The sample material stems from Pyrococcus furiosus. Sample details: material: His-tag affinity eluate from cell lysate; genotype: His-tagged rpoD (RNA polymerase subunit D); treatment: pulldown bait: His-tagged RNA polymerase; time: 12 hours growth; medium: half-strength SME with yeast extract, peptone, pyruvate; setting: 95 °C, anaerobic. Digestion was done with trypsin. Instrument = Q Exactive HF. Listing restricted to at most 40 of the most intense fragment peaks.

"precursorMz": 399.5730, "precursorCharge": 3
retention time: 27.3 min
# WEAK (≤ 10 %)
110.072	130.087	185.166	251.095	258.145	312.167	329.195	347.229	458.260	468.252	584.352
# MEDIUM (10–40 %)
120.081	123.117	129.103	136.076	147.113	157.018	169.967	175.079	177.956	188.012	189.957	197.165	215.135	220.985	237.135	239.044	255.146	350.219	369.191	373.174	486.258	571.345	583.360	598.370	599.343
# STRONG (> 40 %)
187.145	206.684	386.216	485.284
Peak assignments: 329.195 is y3 +GPR, 386.216 is y4 +G, 485.284 is y5 +V, 598.370 is y6 +I, 258.145 is b2 +KE, 373.174 is b3 +D, 486.258 is b4 +I, 599.343 is b5 +I, 255.146 is y2-NH3, 312.167 is y3-NH3, 369.191 is y4-NH3, 468.252 is b4-H2O, 458.260 is a4, 571.345 is a5
Ranking: {"KEDIIIVGGPR": "almost certain, 99%"}
Modified residues: none
Monoisotopic mass: 1195.6925 Da
Precursor mass error: +3.9 ppm
Share of listed intensity explained: 41%
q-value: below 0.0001
Observed mass: 1195.697 Da
Stretches of unproven order: K1-E2, G9-R11